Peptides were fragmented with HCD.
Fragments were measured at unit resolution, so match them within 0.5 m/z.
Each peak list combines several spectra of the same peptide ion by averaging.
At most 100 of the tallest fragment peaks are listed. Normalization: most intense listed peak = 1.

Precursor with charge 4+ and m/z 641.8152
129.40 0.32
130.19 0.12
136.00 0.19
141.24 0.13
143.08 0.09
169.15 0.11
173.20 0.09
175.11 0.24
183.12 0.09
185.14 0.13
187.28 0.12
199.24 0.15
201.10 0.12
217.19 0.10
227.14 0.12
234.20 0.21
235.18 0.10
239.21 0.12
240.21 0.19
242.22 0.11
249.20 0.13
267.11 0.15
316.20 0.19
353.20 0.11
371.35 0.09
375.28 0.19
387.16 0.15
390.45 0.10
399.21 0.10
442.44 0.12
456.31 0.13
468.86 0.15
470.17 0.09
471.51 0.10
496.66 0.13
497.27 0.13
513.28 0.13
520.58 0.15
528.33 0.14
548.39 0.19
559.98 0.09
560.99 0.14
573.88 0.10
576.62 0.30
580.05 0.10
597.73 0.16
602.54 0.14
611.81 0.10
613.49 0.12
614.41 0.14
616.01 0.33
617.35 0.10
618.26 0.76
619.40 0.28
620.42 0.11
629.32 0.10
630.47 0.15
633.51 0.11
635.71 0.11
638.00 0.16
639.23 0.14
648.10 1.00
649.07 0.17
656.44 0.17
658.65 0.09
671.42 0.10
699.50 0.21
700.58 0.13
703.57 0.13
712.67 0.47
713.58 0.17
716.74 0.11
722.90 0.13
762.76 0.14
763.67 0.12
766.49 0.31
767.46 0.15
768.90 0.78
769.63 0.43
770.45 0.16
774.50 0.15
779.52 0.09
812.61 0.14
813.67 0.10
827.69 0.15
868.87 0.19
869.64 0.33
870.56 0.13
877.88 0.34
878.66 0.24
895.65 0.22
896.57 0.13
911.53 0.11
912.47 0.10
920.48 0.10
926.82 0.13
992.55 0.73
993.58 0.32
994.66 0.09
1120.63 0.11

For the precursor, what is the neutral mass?
Take the m/z, subtract 1.00728, multiply what remains by 4, and you get 2563.232 Da.

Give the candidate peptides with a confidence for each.
NFHEFVHEYLQKPEFAELMR
P(correct): 99%

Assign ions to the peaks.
[(175.11, "y(1)"), (234.20, "a(2)"), (399.21, "b(3)"), (456.31, "b(7)++"), (528.33, "b(4)"), (548.39, "y(4)"), (616.01, "y(10)-H2O++"), (619.40, "y(5)"), (620.42, "y(5) M+1"), (722.90, "b(11)++ or y(17)+++"), (766.49, "y(6)"), (767.46, "y(6) M+1"), (774.50, "b(6)"), (827.69, "y(13)++"), (911.53, "b(7)"), (992.55, "y(8)"), (993.58, "y(8) M+1"), (1120.63, "y(9)")]

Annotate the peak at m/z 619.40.
m/z 619.40, ion y(5), the last 5 residues (AELMR), charge 1+.

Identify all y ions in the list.
y1, y4, y5, y6, y8, y9 and y13.

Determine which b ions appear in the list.
b3, b4, b6 and b7.